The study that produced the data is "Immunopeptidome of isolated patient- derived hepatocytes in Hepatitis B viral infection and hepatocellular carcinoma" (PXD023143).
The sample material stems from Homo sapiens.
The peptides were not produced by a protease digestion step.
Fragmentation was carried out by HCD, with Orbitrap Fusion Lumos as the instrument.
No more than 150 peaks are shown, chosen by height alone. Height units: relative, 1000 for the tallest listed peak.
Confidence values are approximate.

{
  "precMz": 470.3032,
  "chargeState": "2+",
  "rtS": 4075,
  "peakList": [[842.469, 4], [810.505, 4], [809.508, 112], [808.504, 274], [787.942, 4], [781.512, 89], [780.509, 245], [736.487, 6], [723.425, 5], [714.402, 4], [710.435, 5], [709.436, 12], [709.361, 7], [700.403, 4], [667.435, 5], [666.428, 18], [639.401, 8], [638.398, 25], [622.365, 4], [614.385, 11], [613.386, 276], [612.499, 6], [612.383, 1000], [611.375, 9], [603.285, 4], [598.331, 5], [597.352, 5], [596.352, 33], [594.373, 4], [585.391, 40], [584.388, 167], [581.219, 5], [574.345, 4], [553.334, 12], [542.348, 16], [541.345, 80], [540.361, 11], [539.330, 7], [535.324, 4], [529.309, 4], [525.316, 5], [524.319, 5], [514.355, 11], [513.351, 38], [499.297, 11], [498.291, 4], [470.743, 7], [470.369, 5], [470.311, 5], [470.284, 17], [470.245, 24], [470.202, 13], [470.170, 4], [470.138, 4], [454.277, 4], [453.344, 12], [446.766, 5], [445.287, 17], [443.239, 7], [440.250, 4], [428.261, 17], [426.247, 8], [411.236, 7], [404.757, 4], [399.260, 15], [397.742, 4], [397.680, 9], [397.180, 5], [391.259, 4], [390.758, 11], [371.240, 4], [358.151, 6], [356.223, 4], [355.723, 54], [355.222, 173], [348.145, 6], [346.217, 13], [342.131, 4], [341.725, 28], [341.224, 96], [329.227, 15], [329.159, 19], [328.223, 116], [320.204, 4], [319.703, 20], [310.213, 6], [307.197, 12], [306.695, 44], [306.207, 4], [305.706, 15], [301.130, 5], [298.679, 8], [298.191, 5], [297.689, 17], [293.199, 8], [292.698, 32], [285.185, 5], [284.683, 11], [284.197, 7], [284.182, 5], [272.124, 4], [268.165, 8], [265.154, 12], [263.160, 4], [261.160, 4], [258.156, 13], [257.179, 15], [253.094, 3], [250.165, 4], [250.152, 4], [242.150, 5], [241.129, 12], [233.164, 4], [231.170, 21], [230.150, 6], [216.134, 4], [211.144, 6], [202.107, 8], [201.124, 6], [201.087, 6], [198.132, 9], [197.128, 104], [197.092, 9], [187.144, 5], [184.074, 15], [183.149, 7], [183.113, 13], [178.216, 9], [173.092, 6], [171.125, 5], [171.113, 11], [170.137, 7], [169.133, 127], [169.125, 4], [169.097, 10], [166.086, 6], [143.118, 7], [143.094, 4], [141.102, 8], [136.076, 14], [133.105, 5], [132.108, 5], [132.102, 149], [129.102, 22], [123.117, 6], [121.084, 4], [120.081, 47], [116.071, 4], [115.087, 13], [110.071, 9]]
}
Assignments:
- 132.102: y1
- 231.170: y2
- 328.223: y3
- 399.260: y4
- 258.156: b2
- 371.240: b3
- 428.261: b4
- 541.345: b5
- 612.383: b6
- 306.695: b6^2
- 709.436: b7
- 355.222: b7^2
- 808.504: b8
- 404.757: b8^2
- 310.213: y3-H2O
- 241.129: b2-NH3
- 411.236: b4-NH3
- 524.319: b5-NH3
- 594.373: b6-H2O
- 297.689: b6-H2O^2
- 346.217: b7-H2O^2
- 513.351: a5
- 584.388: a6
- 780.509: a8
- 141.102: AP-CO internal
- 143.118: IG-CO internal
- 169.097: AP internal
- 169.133: PV-CO internal
- 171.113: IG internal
- 197.128: PV internal
- 242.150: GLA internal
- 268.165: APV internal
- 284.197: IGL internal
- 133.105: y1 13C
- 170.137: PV-CO internal 13C
- 198.132: PV internal 13C
- 298.191: b6-H2O^2 13C
- 307.197: b6^2 13C
- 329.227: y3 13C
- 355.723: b7^2 13C
- 356.223: b7^2 13C2
- 514.355: a5 13C
- 542.348: b5 13C
- 585.391: a6 13C
- 613.386: b6 13C
- 614.385: b6 13C2
- 710.435: b7 13C
- 781.512: a8 13C
- 809.508: b8 13C
- 810.505: b8 13C2
Interpretation: TRIGLAPVL
Probability correct: 99%
Modifications: none; Chemical formula: C43H78N12O11; Calculated mass: 938.5913 Da; Share of listed intensity explained: 78%; Bonds covered: 7 of 8; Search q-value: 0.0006; Protein match: Cardiolipin synthase (CMP-forming) (CRLS1, Q9UJA2); Protein's organism: Homo sapiens; Precursor neutral mass: 938.592 Da; Residues the ladder does not order: T1-R2